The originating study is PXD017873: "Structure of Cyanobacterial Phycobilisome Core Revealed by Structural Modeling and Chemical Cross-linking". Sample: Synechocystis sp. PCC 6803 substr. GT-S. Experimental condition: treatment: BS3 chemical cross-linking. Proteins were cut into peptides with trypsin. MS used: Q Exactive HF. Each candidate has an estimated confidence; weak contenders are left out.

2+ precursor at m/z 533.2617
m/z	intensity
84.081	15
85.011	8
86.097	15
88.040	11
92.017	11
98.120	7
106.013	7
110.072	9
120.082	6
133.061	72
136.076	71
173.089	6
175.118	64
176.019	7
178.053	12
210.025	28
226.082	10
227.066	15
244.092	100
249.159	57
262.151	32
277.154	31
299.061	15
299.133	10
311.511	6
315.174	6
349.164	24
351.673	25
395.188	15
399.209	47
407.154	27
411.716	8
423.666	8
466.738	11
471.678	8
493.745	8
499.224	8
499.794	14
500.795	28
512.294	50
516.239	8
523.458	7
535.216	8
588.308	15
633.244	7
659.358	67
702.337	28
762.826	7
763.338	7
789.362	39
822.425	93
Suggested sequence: DQYFIHSR
Reliability: 0.99
Alternative assignments: none close
Formula: C48H68N14O14; Monoisotopic mass: 1064.5039 Da; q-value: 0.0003; Precursor neutral mass: 1064.509 Da; Stretches of unproven order: D1-Q2
Fragment annotation: [(86.097, "L/I immonium"), (88.040, "a1"), (110.072, "H immonium"), (120.082, "F immonium"), (136.076, "Y immonium"), (175.118, "y1"), (226.082, "b2-H2O"), (227.066, "b2-NH3"), (244.092, "b2"), (262.151, "y2"), (399.209, "y3"), (407.154, "b3"), (411.716, "y6^2"), (466.738, "y7-H2O^2"), (512.294, "y4"), (659.358, "y5"), (822.425, "y6")]